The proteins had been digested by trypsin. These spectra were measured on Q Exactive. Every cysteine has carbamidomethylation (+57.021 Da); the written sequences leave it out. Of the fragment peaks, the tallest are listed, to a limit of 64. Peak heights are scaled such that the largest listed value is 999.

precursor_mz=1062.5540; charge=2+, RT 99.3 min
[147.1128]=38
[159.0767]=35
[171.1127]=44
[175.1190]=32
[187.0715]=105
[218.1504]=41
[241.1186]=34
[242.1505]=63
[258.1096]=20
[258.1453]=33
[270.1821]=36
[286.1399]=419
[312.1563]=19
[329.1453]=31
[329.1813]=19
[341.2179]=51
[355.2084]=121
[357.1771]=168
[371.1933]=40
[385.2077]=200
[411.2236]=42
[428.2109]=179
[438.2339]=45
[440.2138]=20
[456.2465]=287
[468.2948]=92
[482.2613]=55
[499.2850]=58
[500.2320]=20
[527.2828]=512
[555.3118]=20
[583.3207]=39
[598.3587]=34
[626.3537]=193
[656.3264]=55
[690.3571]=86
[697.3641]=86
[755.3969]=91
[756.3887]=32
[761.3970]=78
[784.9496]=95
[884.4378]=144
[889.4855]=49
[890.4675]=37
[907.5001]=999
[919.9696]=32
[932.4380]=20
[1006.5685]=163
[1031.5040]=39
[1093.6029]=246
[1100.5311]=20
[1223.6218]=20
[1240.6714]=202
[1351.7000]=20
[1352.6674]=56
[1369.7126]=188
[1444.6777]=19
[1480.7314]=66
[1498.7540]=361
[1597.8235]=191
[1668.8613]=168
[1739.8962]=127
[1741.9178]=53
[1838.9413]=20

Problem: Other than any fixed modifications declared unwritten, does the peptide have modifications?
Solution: No, none.

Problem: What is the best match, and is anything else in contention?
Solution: DAVVAAVEEFSVPINDLHAK [very high, 99%]

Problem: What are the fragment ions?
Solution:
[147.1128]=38 [y1]
[159.0767]=35 [a2]
[171.1127]=44 [internal AV]
[175.1190]=32 [n/a]
[187.0715]=105 [b2]
[218.1504]=41 [y2]
[241.1186]=34 [n/a]
[242.1505]=63 [internal VAA]
[258.1096]=20 [n/a]
[258.1453]=33 [a3]
[270.1821]=36 [internal AVV]
[286.1399]=419 [b3]
[312.1563]=19 [n/a]
[329.1453]=31 [n/a]
[329.1813]=19 [n/a]
[341.2179]=51 [internal AVVA]
[355.2084]=121 [y3]
[357.1771]=168 [n/a]
[371.1933]=40 [internal AAVE]
[385.2077]=200 [b4]
[411.2236]=42 [n/a]
[428.2109]=179 [n/a]
[438.2339]=45 [b5-H2O]
[440.2138]=20 [internal PIND]
[456.2465]=287 [b5]
[468.2948]=92 [y4]
[482.2613]=55 [n/a]
[499.2850]=58 [a6]
[500.2320]=20 [n/a]
[527.2828]=512 [b6]
[555.3118]=20 [n/a]
[583.3207]=39 [y5]
[598.3587]=34 [a7]
[626.3537]=193 [b7]
[656.3264]=55 [n/a]
[690.3571]=86 [internal PINDLH]
[697.3641]=86 [y6]
[755.3969]=91 [b8]
[756.3887]=32 [n/a]
[761.3970]=78 [n/a]
[784.9496]=95 [n/a]
[884.4378]=144 [b9]
[889.4855]=49 [y8-H2O]
[890.4675]=37 [y8-NH3]
[907.5001]=999 [y8]
[919.9696]=32 [n/a]
[932.4380]=20 [n/a]
[1006.5685]=163 [y9]
[1031.5040]=39 [b10]
[1093.6029]=246 [y10]
[1100.5311]=20 [b11-H2O]
[1223.6218]=20 [n/a]
[1240.6714]=202 [y11]
[1351.7000]=20 [y12-H2O]
[1352.6674]=56 [n/a]
[1369.7126]=188 [y12]
[1444.6777]=19 [n/a]
[1480.7314]=66 [y13-H2O]
[1498.7540]=361 [y13]
[1597.8235]=191 [y14]
[1668.8613]=168 [y15]
[1739.8962]=127 [y16]
[1741.9178]=53 [n/a]
[1838.9413]=20 [n/a]

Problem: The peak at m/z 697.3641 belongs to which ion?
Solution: The ion y6 gives the peak at m/z 697.3641; it corresponds to the last 6 residues (NDLHAK), charge 1+.